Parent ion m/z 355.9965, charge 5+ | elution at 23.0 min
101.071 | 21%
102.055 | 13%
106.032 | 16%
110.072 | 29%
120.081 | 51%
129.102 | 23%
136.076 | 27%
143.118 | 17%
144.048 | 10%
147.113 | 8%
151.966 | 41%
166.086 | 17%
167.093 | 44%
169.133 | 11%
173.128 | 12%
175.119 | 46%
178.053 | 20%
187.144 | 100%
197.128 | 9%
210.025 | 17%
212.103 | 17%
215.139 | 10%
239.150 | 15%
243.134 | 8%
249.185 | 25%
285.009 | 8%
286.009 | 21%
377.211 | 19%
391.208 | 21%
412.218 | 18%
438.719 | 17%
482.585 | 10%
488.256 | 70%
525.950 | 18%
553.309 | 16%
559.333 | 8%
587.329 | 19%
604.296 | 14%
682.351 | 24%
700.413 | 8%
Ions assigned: y1 +R (175.12), y4 +SYK (553.31), y5 +E (682.35), y6^2+ +H[Carbamidomethyl] (438.72), y9^2+ +PYA (604.30), y11^3+ +VR (488.26), y12^3+ +I (525.95), a2 (173.13), immonium E (102.06), immonium H (110.07), immonium Y (136.08)
Sequence: VTIVRPYAH[Carbamidomethyl]ESYKR
Confidence in the match: fair
Alternatives: n/a
Observed mass: 1774.946 Da

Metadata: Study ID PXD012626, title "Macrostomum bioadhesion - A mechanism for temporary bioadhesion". This sample is of Macrostomum lignano origin. Conditions of this sample: strain: DV1; material: adhesive footprints. The digest was prepared with trypsin. Acquisition details: instrument Q Exactive, fragmentation HCD.